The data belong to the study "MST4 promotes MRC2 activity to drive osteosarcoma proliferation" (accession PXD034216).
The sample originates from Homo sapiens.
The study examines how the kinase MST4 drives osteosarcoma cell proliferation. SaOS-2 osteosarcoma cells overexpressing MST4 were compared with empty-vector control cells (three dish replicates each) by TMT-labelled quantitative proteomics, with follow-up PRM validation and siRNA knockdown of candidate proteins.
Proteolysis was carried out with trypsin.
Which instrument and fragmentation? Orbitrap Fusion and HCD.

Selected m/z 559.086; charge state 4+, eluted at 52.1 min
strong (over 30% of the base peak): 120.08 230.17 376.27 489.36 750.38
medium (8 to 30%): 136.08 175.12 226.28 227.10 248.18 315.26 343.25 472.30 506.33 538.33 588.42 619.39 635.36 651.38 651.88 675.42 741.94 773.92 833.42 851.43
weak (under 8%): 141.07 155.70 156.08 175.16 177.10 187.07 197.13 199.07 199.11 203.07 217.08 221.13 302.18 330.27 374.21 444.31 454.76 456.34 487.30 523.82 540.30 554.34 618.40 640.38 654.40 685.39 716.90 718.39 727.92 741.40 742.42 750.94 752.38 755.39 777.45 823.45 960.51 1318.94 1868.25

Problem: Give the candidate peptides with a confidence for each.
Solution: [+229.1629]-ILM[+15.9949]DK[+229.1629]PEMNVVLK[+229.1629] (0.99)

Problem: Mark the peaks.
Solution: cleaved tag = 230.17; a1 = 315.26; b1 = 343.25; y1 = 376.27; b2 = 456.34; y2 = 489.36; b5²⁺ = 538.33; y3 = 588.42; b7²⁺ = 651.38; b7²⁺+i = 651.88; b4-CH4SO = 654.40; b8²⁺ = 716.90; b9²⁺ = 773.92; b10²⁺ = 823.45